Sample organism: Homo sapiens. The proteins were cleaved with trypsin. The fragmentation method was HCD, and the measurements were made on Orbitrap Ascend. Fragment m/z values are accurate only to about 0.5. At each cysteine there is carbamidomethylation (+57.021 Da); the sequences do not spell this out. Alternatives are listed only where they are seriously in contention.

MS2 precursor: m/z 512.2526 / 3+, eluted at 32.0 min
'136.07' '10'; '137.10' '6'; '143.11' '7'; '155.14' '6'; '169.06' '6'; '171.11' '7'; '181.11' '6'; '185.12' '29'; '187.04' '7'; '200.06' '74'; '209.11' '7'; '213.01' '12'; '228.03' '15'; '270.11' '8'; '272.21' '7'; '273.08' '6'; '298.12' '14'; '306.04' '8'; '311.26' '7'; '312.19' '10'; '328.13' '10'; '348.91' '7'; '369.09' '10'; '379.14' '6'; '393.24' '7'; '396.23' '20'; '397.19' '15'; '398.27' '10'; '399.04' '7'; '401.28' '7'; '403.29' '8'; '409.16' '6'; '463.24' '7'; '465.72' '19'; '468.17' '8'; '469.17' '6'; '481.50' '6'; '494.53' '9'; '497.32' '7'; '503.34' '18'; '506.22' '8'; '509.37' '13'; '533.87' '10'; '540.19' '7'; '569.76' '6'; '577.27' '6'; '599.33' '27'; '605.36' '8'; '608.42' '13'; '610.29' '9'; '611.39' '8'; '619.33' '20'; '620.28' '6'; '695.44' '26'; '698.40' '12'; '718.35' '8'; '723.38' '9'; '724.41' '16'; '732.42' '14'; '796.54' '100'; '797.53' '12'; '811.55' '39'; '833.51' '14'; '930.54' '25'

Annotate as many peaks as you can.
185.12 (y1), 403.29 (y3), 619.33 (y5), 732.42 (y6), 833.51 (y7), 930.54 (y8), 465.72 (y8 2+), 569.76 (y10 2+), 718.35 (y12 2+), 468.17 (b4), 605.36 (b5), 379.14 (b3-H2O), 393.24 (b7-H2O 2+), 577.27 (a5), 620.28 (y5 iso1)

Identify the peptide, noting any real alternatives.
VCHAHPTLSEAFR(+10.01) (0.99)

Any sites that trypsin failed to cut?
No, none.

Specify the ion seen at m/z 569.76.
m/z 569.76 represents y10 2+, namely the last 10 residues (AHPTLSEAFR), charge 2+.

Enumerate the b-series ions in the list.
b4 and b5.

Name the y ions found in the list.
y1, y3, y5, y6, y7, y8, y10 and y12.